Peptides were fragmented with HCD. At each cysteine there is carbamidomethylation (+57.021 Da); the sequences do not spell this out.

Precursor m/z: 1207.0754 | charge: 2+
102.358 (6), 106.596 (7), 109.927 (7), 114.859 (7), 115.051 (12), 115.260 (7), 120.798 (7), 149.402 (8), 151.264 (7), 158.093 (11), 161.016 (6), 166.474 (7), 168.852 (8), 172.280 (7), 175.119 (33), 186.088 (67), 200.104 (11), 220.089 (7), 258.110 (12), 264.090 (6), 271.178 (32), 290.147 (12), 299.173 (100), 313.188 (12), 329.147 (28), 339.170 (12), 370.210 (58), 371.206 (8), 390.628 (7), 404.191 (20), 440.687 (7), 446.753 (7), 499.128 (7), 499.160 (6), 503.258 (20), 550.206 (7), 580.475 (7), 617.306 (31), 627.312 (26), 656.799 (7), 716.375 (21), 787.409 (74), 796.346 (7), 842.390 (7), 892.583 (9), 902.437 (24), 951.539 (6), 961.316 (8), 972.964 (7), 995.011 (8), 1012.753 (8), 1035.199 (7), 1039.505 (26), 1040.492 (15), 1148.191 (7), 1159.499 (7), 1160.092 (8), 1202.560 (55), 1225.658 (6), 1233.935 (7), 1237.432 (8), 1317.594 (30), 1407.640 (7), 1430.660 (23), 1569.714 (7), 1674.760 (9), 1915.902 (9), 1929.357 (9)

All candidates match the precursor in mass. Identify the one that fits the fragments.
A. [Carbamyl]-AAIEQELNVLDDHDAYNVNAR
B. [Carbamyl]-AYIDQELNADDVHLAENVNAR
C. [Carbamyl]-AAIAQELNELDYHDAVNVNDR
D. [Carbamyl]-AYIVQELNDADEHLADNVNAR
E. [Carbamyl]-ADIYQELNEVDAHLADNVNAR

Option C. Number of matched b and y ions: 4 for A, 2 for B, 18 for C, 2 for D and 2 for E.

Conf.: confident
Peak assignments: y1 = 175.119 | y2 = 290.147 | y3 = 404.191 | y4 = 503.258 | y5 = 617.306 | y6 = 716.375 | y7 = 787.409 | y8 = 902.437 | y9 = 1039.505 | y10 = 1202.560 | y11 = 1317.594 | y12 = 1430.660 | y16 = 1915.902 | b1 = 115.051 | b2 = 186.088 | b3 = 299.173 | b4 = 370.210 | b6 = 627.312 | a2 = 158.093 | a3 = 271.178 | internal AQ = 200.104 | internal QE = 258.110 | internal IAQ = 313.188 | internal AQE = 329.147